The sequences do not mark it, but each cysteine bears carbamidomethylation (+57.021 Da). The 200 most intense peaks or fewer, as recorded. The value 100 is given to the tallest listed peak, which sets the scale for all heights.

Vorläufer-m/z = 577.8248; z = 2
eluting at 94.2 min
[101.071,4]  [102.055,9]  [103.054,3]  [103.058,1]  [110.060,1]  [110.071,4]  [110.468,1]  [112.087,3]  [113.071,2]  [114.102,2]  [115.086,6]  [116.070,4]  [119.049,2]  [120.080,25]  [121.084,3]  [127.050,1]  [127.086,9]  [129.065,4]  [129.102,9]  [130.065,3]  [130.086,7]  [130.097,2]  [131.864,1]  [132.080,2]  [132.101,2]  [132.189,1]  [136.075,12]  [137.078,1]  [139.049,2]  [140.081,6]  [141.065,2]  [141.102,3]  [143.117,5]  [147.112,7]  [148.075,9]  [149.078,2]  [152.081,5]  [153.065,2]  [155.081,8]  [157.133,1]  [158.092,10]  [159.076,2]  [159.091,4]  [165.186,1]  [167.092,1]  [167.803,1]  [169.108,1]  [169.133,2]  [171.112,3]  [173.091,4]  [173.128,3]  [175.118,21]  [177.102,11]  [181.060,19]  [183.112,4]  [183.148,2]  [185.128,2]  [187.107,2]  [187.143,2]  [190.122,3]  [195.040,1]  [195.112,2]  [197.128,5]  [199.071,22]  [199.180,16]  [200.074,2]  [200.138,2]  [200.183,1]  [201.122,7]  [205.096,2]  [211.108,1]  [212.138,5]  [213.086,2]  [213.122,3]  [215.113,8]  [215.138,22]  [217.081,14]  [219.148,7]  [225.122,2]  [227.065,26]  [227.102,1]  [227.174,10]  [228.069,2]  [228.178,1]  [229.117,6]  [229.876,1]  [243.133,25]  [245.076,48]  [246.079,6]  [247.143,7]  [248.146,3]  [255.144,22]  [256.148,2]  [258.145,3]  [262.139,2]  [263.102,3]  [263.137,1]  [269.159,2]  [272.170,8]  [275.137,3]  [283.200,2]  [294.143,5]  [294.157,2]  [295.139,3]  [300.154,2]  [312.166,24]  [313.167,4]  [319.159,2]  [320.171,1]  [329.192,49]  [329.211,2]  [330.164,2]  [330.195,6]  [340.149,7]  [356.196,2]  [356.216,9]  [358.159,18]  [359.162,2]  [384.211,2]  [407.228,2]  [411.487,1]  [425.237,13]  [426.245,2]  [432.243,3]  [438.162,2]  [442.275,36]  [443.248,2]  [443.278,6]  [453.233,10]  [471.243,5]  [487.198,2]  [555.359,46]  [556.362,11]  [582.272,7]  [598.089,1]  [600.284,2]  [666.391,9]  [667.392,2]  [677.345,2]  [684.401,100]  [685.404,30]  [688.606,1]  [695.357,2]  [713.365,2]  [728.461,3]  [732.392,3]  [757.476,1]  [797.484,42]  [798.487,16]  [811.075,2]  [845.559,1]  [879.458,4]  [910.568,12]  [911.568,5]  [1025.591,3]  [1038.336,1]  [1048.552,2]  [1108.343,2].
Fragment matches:
y1 175.118
y2 272.170
y3 329.192
y4 442.275
y5 555.359
y6 684.401
y7 797.484
y8 910.568
y9 1025.591
b2 245.076
b3 358.159
b4 471.243
b5 600.284
b6 713.365
y1-NH3 158.092
y2-NH3 255.144
y3-NH3 312.166
y6-H2O 666.391
b2-H2O 227.065
b3-H2O 340.149
b4-H2O 453.233
b5-H2O 582.272
b6-H2O 695.357
a1 102.055
a2 217.081
a3 330.164
a4 443.248
int GP-CO 127.086
int LG-CO 143.117
int GP 155.081
int LG 171.112
int LI-CO 199.180
int DL-CO 201.122
int IE-CO 215.138
int IE-H2O 225.122
int LI 227.174
int DL 229.117
int IE 243.133
int LIE 356.216
immonium R-NH3 112.087
a1 iso1 103.058
int LI-CO iso1 200.183
b2-H2O iso1 228.069
int LI iso1 228.178
b2 iso1 246.079
y2-NH3 iso1 256.148
y3-NH3 iso1 313.167
y3 iso1 330.195
b3 iso1 359.162
y4 iso1 443.278
y5 iso1 556.362
y6-H2O iso1 667.392
y6 iso1 685.404
y7 iso1 798.487
y8 iso1 911.568
Best match: EDLIELLGPR
Confidence in the match: 99%
Elemental formula: C51H87N13O17
Monoisotopic mass: 1153.6343 Da
Bond coverage: 9 of 9
Measured neutral mass: 1153.635 Da
Residues the ladder does not order: none

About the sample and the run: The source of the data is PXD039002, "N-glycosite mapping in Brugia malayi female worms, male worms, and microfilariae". The sample was prepared from Brugia malayi. Sample details: material: microfilariae; time: microfilariae; treatment: PNGase F deglycosylation in 18O water; extract: total tryptic peptides (no enrichment). Proteolysis: trypsin. Instrument = Q Exactive; fragmentation = HCD.